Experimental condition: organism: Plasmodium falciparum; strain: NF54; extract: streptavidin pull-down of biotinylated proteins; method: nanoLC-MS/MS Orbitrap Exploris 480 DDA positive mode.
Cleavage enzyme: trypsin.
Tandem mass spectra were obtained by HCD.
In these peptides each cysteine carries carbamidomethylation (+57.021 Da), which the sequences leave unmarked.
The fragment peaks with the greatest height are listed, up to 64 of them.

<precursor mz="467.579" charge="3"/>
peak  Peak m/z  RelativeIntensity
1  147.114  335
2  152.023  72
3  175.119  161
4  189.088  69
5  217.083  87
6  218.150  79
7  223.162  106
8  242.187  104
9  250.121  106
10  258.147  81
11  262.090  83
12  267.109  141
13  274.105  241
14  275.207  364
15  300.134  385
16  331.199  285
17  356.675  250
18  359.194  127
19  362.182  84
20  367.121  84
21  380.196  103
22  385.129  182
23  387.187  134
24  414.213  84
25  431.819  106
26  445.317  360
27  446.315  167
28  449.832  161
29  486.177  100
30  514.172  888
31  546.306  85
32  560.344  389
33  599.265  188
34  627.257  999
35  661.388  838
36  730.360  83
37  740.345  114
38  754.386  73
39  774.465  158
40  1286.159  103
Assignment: SCHELITDGLKK
P(correct): 99%
Other possibilities: none
Theoretical neutral mass: 1399.7129 Da; Intensity explained: 74%; Bond coverage: 8 of 11; Observed mass: 1399.715 Da
Fragment assignments: 147.114 [y1]; 275.207 [y2]; 445.317 [y4]; 223.162 [y4 2+]; 560.344 [y5]; 661.388 [y6]; 331.199 [y6 2+]; 774.465 [y7]; 385.129 [b3]; 514.172 [b4]; 627.257 [b5]; 740.345 [b6]; 367.121 [b3-H2O]; 486.177 [a4]; 599.265 [a5]; 189.088 [int TD-CO]; 217.083 [int TD]; 242.187 [int LK]; 267.109 [int HE]; 274.105 [int TDG]; 362.182 [int HEL-H2O]; 380.196 [int HEL]; 387.187 [int ITDG]